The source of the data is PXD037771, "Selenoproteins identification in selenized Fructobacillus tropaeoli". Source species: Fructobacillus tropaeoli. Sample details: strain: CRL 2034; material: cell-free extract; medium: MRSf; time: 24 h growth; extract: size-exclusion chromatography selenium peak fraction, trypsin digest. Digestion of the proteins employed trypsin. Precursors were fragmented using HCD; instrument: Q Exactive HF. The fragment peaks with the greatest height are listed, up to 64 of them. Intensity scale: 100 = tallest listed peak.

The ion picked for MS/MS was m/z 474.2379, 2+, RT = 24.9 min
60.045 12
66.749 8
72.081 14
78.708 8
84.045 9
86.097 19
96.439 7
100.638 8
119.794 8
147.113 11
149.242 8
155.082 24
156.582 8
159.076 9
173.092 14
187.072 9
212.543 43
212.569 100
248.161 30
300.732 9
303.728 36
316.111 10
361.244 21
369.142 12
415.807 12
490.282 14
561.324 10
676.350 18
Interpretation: EAADAELTK
Conf.: 99%
Runners-up: n/a
Elemental formula: C39H66N10O17; Calculated monoisotopic mass: 946.4607 Da; Share of listed intensity explained: 34%; Bond coverage: 6 of 8; Protein: Exopolysaccharide export protein/domain GumC/Wzc1 (GumC) (R53137_KAKDMLNK_00104, A0ABN9YNG7); Measured neutral mass: 946.461 Da; Stretches of unproven order: E1-A3
Interpreted peaks:
147.113 y1
248.161 y2
361.244 y3
490.282 y4
561.324 y5
676.350 y6
369.142 b4-H2O
173.092 a2
316.111 internal DAE
84.045 imm(E-H2O)
86.097 imm(L/I)